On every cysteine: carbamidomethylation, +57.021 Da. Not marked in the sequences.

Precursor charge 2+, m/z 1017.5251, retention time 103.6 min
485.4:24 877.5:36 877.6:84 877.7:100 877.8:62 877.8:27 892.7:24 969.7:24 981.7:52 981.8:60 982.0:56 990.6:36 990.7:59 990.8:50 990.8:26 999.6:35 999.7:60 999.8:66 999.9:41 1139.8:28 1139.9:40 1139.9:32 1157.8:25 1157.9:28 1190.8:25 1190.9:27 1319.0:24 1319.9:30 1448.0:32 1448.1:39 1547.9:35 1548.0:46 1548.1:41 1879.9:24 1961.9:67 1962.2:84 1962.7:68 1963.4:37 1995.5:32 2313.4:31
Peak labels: 877.7: y9; 990.7: y10; 1190.9: y12; 1319.0: y13; 1448.1: y14; 1157.9: b11; 1139.9: b11-H2O
Suggested sequence: DSGLTIEQSLISATATIGEK (more likely than not, 75%)
Precursor neutral mass: 2033.036 Da

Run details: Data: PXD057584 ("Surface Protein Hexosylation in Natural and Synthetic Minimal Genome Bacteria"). Species listed for the study: Mycoplasmoides genitalium G37 and Mycoplasma mycoides subsp. capri str. GM12. The digest was prepared with trypsin. The instrument in this experiment was LTQ Orbitrap Velos Pro. The fragment scans are low resolution (about ±0.5 m/z).